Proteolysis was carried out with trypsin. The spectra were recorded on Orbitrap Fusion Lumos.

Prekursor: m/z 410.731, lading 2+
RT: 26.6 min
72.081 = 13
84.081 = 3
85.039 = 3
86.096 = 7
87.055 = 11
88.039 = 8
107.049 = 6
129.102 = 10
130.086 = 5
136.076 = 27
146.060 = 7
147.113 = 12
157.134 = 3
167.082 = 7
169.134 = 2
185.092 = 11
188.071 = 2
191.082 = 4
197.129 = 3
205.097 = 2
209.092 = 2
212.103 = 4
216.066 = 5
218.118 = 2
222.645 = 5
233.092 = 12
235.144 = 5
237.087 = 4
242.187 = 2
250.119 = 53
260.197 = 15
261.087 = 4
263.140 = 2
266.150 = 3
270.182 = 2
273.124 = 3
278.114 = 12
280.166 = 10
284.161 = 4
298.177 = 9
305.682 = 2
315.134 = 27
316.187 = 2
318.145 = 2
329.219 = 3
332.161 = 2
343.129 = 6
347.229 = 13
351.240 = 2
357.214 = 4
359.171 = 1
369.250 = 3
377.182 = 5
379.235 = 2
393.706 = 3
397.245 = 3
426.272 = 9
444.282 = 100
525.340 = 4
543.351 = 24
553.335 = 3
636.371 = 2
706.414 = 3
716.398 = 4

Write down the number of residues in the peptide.
Peptide length = 7 residues.

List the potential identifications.
NYVPSIK
How sure: 99%
Competing matches: none

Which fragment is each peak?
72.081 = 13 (imm(V))
84.081 = 3 (imm(K-NH3))
85.039 = 3 (?)
86.096 = 7 (imm(L/I))
87.055 = 11 (a1)
88.039 = 8 (?)
107.049 = 6 (?)
129.102 = 10 (y1-H2O)
130.086 = 5 (y1-NH3)
136.076 = 27 (imm(Y))
146.060 = 7 (?)
147.113 = 12 (y1)
157.134 = 3 (?)
167.082 = 7 (PS-H2O internal)
169.134 = 2 (VP-CO internal)
185.092 = 11 (PS internal)
188.071 = 2 (?)
191.082 = 4 (?)
197.129 = 3 (VP internal)
205.097 = 2 (?)
209.092 = 2 (?)
212.103 = 4 (?)
216.066 = 5 (?)
218.118 = 2 (?)
222.645 = 5 (y4²⁺)
233.092 = 12 (?)
235.144 = 5 (YV-CO internal)
237.087 = 4 (?)
242.187 = 2 (y2-H2O)
250.119 = 53 (a2)
260.197 = 15 (y2)
261.087 = 4 (b2-NH3)
263.140 = 2 (YV internal)
266.150 = 3 (VPS-H2O internal)
270.182 = 2 (?)
273.124 = 3 (?)
278.114 = 12 (b2)
280.166 = 10 (PSI-H2O internal)
284.161 = 4 (VPS internal)
298.177 = 9 (PSI internal)
305.682 = 2 (?)
315.134 = 27 (?)
316.187 = 2 (?)
318.145 = 2 (?)
329.219 = 3 (y3-H2O)
332.161 = 2 (?)
343.129 = 6 (?)
347.229 = 13 (y3)
351.240 = 2 (?)
357.214 = 4 (?)
359.171 = 1 (b3-H2O)
369.250 = 3 (?)
377.182 = 5 (b3)
379.235 = 2 (?)
393.706 = 3 (?)
397.245 = 3 (VPSI internal)
426.272 = 9 (y4-H2O)
444.282 = 100 (y4)
525.340 = 4 (y5-H2O)
543.351 = 24 (y5)
553.335 = 3 (?)
636.371 = 2 (?)
706.414 = 3 (y6)
716.398 = 4 (?)

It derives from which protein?
DUF4270 domain-containing protein (CTM59_10005, A0A2M8TKG4), residues 190 to 196; it is shared, with other genes numbering 12.

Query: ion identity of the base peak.
m/z: 444.282 | Ion: y4 | Description: the last 4 residues (PSIK), charge 1+

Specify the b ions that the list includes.
b2 and b3.

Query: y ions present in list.
y1, y2, y3, y4, y5 and y6.